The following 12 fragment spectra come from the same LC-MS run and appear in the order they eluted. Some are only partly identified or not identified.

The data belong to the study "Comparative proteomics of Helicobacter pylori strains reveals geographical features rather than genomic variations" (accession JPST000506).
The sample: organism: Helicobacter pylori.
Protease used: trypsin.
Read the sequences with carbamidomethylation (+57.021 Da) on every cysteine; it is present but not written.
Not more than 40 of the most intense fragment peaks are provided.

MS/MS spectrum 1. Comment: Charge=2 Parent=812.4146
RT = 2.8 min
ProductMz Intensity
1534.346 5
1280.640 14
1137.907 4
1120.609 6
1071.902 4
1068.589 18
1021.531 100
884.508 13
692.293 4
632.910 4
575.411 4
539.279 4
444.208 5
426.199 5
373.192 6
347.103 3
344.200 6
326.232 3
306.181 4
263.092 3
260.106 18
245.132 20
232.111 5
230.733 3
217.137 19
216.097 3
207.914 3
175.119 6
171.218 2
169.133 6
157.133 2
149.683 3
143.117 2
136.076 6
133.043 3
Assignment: IMVCVPYGLTSVER
Chance of being right: 90%
Marked peaks:
y(1)	175.119
y(9)	1021.531
y(10)	1120.609
y(11)	1280.640
b(2)	245.132
b(3)	344.200
a(2)	217.137
internal-VC-CO	232.111
internal-VC	260.106
immonium C(cam)	133.043
immonium Y	136.076

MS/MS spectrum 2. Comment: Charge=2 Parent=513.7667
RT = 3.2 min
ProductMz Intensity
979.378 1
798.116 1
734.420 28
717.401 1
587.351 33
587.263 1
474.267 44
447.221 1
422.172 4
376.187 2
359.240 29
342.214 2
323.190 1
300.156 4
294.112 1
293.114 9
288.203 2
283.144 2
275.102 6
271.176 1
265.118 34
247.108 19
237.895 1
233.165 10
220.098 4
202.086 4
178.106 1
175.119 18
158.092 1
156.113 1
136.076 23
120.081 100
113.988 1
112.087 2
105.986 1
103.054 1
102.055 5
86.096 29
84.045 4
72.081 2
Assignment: EYFLDALR
Chance of being right: 99%
Marked peaks:
y(1)	175.119
y(2)	288.203
y(3)	359.240
y(4)	474.267
y(5)	587.351
y(6)	734.420
b(2)	293.114
y(1)-NH3	158.092
y(2)-NH3	271.176
y(3)-NH3	342.214
b(2)-H2O	275.102
b(3)-H2O	422.172
a(1)	102.055
a(2)	265.118
internal-LDA	300.156
internal-FLD	376.187
internal-FLDA	447.221
immonium E-H2O	84.045
immonium L/I	86.096
immonium R-NH3	112.087
immonium F	120.081
immonium Y	136.076

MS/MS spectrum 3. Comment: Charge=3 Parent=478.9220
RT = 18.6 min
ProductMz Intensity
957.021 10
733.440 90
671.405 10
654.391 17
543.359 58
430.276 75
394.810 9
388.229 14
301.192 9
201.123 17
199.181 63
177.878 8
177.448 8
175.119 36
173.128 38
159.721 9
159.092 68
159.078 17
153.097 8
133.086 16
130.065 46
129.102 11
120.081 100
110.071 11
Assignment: TGFGTGGWQLAALR
Chance of being right: 90%
Marked peaks:
y(1)	175.119
y(4)	430.276
y(5)	543.359
b(2)	159.078
y(6)-NH3	654.391
immonium F	120.081
immonium W	159.092

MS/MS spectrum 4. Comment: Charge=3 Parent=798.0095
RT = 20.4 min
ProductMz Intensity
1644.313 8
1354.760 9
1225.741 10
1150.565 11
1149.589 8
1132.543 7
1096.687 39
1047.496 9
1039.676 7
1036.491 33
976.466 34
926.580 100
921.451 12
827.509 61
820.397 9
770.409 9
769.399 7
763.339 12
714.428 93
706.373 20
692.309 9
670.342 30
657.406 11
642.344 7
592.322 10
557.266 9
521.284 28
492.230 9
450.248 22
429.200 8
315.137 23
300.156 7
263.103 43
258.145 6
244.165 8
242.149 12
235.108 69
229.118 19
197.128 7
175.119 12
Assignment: DFLDADNECYLDTNNAAFQR
Chance of being right: 90%
Marked peaks:
y(1)	175.119
y(3)	450.248
y(4)	521.284
y(5)	592.322
y(6)	706.373
y(8)	921.451
y(9)	1036.491
b(2)	263.103
y(10)-NH3	1132.543
a(2)	235.108
internal-LDA	300.156

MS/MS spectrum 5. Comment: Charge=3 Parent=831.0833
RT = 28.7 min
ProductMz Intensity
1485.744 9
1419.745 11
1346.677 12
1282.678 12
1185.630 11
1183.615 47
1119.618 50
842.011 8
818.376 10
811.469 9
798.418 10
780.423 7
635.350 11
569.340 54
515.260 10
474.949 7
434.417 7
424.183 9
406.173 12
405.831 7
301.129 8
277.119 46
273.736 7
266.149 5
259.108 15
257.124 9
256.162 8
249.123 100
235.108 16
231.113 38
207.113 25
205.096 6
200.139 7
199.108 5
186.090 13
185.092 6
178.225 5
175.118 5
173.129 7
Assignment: EFFSPSVTIHYPM(+15.99)EQLPLSPR
Chance of being right: 90%
Marked peaks:
y(1)	175.118
y(5)	569.340
y(10)	1183.615
y(11)	1346.677
b(2)	277.119
b(3)	424.183
y(10)-CH4SO	1119.618
y(11)-CH4SO	1282.678
y(12)-CH4SO	1419.745
b(2)-H2O	259.108
b(3)-H2O	406.173
a(2)	249.123
internal-SP	185.092
internal-FS-CO	207.113
internal-FS	235.108
internal-HY	301.129
internal-TIHY	515.260
internal-PSVTIH	635.350

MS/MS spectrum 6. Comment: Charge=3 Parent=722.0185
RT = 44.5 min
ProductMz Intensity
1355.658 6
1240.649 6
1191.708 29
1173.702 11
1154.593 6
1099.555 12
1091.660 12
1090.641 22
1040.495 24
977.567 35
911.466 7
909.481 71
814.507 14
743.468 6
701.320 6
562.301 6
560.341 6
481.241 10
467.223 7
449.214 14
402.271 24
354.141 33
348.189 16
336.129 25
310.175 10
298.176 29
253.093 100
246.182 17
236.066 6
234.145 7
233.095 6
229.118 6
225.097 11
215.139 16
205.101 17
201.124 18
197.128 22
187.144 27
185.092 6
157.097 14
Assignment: LTTMSGAFDSLMPHDLVNSK
Chance of being right: 90%
Marked peaks:
y(2)	234.145
y(3)	348.189
y(5)	560.341
y(8)	909.481
y(12)	1355.658
b(2)	215.139
b(2)-H2O	197.128
b(3)-H2O	298.176
a(2)	187.144
internal-PHDLV	562.301

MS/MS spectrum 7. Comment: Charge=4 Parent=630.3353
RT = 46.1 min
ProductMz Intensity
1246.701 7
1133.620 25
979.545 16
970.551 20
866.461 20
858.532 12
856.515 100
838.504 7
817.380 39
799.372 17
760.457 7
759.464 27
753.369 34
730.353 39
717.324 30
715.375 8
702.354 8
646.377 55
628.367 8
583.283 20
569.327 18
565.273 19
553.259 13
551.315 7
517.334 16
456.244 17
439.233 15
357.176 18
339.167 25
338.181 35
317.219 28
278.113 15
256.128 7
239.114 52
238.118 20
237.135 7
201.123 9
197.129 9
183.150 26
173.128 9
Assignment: THVTSGFSPSATVLYNPIESIGLK
Chance of being right: 99%
Marked peaks:
y(3)	317.219
y(5)	517.334
y(6)	646.377
y(7)	759.464
y(8)	856.515
y(9)	970.551
y(10)	1133.620
y(11)	1246.701
b(2)	239.114
b(3)	338.181
b(4)	439.233
b(6)	583.283
b(7)	730.353
b(8)	817.380
y(6)-H2O	628.367
y(8)-H2O	838.504
b(6)-H2O	565.273
b(8)-H2O	799.372
a(7)	702.354
internal-VT-CO	173.128
internal-VT	201.123
internal-HV	237.135
internal-PSA-H2O	238.118
internal-PSA	256.128
internal-YN	278.113
internal-PSAT	357.176
internal-PSATV	456.244
internal-PSATVL	569.327

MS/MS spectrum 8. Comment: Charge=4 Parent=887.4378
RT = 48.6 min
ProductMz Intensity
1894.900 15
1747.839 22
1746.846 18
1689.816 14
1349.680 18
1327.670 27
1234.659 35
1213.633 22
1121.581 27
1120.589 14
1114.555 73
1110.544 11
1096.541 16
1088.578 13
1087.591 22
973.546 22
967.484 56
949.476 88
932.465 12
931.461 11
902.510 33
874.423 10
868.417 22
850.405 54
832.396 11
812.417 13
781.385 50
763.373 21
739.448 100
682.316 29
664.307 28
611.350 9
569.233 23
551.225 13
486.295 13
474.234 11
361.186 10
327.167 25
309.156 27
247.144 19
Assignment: ENSHTIVSVFVNPTQFGPNEDFNAYPRPLEK
Chance of being right: 99%
Marked peaks:
y(4)	486.295
y(6)	739.448
y(7)	902.510
y(8)	973.546
y(9)	1087.591
y(10)	1234.659
y(11)	1349.680
y(14)	1689.816
y(15)	1746.846
y(19) 2+	1110.544
b(5)	569.233
b(6)	682.316
b(7)	781.385
b(8)	868.417
b(9)	967.484
b(10)	1114.555
b(11)	1213.633
b(12)	1327.670
b(5)-H2O	551.225
b(6)-H2O	664.307
b(8)-H2O	850.405
b(9)-H2O	949.476
b(10)-H2O	1096.541
internal-VF	247.144
internal-PTQ-H2O	309.156
internal-PTQ	327.167
internal-FVN	361.186
internal-PTQF	474.234
y(15) isotope	1747.839

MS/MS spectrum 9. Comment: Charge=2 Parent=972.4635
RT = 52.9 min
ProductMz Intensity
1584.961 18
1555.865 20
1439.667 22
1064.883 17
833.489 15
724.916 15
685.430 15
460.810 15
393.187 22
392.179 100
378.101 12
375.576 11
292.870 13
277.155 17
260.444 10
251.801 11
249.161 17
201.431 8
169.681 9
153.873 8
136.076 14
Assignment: LYDIPYTMANAALECAK
Chance of being right: 60%
Runners-up: something unlisted, 40%
Marked peaks:
y(13)	1439.667
b(2)	277.155
b(3)	392.179
a(2)	249.161
immonium Y	136.076

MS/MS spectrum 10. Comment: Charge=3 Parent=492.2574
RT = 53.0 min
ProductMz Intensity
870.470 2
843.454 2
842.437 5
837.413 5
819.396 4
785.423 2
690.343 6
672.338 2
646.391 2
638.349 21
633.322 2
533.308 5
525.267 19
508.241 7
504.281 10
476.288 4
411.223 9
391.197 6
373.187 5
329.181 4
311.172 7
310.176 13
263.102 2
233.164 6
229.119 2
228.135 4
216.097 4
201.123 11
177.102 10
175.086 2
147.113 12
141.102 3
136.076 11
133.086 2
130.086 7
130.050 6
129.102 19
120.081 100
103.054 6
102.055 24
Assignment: KFDLEGFLNTYK
Chance of being right: 99%
Marked peaks:
y(1)	147.113
y(2)	310.176
y(3)	411.223
y(4)	525.267
y(5)	638.349
y(6)	785.423
y(7)	842.437
b(3)	391.197
b(4)	504.281
b(5)	633.322
b(6)	690.343
b(7)	837.413
y(1)-H2O	129.102
y(1)-NH3	130.086
y(4)-NH3	508.241
b(3)-H2O	373.187
b(6)-H2O	672.338
b(7)-H2O	819.396
a(4)	476.288
internal-DL-CO	201.123
internal-NT	216.097
internal-LN	228.135
internal-DL	229.119
internal-FD	263.102
internal-LNT-H2O	311.172
internal-LNT	329.181
immonium E	102.055
immonium F	120.081
immonium Y	136.076

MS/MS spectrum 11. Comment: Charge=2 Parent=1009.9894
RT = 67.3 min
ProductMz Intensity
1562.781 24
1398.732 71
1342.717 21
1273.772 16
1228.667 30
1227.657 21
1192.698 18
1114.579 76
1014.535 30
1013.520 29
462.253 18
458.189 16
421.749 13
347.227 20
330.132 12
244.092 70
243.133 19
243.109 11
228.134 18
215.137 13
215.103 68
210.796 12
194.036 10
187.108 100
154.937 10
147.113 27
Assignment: DVDQYGNLTYQFIDTVK
Chance of being right: 99%
Marked peaks:
y(1)	147.113
y(3)	347.227
y(4)	462.253
y(8)	1013.520
y(9)	1114.579
y(10)	1227.657
y(12)	1398.732
b(2)	215.103
b(3)	330.132
b(4)	458.189
a(2)	187.108
internal-LT	215.137
internal-NL	228.134
internal-DQ	244.092
y(10) isotope	1228.667

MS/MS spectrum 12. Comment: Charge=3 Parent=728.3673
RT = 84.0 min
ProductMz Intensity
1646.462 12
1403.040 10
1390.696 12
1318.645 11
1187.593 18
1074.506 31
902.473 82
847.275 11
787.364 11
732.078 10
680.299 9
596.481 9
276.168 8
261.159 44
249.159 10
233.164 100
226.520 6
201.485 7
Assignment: FLIGDFTAMIGDPTGKNETR
Chance of being right: 90%
Marked peaks:
y(2)	276.168
y(8)	902.473
y(10)	1074.506
y(11)	1187.593
y(12)	1318.645
b(2)	261.159
a(2)	233.164